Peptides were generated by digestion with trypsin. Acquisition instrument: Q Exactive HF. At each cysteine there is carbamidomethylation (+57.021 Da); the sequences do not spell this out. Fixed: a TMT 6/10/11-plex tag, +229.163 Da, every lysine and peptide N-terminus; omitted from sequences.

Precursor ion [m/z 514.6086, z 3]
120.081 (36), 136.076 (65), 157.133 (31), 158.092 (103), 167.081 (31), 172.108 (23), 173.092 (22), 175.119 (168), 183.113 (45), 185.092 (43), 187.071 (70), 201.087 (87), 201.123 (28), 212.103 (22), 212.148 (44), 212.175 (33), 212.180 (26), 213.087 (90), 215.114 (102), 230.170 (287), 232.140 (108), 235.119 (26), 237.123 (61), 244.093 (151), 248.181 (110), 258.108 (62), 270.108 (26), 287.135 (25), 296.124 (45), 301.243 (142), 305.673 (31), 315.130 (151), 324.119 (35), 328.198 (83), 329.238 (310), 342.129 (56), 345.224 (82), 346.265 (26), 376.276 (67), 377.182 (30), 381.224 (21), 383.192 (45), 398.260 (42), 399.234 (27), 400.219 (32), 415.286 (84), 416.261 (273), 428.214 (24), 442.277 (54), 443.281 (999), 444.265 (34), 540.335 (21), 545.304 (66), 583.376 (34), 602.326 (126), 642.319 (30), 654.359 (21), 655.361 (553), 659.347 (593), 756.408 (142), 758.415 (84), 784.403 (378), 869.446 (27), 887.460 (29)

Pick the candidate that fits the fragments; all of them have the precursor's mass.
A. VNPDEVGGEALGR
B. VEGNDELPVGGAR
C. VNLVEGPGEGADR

VNPDEVGGEALGR, option A.

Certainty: firm, 99%
What each peak is: y1-17 (158.092), EA-28 internal (173.092), y1 (175.119), PD-28 internal (185.092), GE internal (187.071), EA internal (201.087), NP internal (212.103), PD internal (213.087), y2-17 (215.114), cleaved tag (230.170), y2 (232.140), GGE internal (244.093), GEA internal (258.108), a1 (301.243), GGEA internal (315.130), PDE-18 internal (324.119), y3-17 (328.198), b1 (329.238), PDE internal (342.129), y3 (345.224), y4-17 (399.234), a2 (415.286), y4 (416.261), b2 (443.281), b3 (540.335), y5 (545.304), y6 (602.326), y7-17 (642.319), b4 (655.361), y7 (659.347), a5 (756.408), y8 (758.415), b5 (784.403), y9-18 (869.446), y9 (887.460)